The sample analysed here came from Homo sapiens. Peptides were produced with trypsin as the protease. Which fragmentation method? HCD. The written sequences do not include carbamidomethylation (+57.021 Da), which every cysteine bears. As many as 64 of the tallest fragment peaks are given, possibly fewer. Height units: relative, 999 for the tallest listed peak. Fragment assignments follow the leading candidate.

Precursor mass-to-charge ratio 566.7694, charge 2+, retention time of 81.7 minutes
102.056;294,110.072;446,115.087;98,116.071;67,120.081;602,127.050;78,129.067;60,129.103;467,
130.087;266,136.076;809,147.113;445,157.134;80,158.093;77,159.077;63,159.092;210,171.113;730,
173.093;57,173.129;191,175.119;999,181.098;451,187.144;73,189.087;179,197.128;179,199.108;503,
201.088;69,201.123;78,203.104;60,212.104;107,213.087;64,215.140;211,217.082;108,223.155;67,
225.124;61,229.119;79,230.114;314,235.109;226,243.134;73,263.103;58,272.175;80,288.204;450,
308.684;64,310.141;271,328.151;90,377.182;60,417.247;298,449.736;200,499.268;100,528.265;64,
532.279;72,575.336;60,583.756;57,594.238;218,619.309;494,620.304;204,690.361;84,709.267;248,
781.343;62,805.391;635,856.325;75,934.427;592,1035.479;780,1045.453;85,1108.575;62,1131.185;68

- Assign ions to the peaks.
  y1 at 175.119, y2 at 288.204, y3 at 417.247, y4 at 532.279, y5 at 619.309, y6 at 805.391, y7 at 934.427, y8 at 1035.479, b2 at 199.108, b3 at 328.151, y1-NH3 at 158.093, b2-H2O at 181.098, b3-H2O at 310.141, a2 at 171.113, EL-CO internal at 215.140, EL-H2O internal at 225.124, EL internal at 243.134, E immonium at 102.056, W immonium at 159.092

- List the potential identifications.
  * PTEWSDELR: almost certain

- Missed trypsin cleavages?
  Zero missed sites.

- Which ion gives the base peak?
  The m/z 175.119 peak is y1, meaning the last residue (R), charge 1+.

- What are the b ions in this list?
  b2 and b3.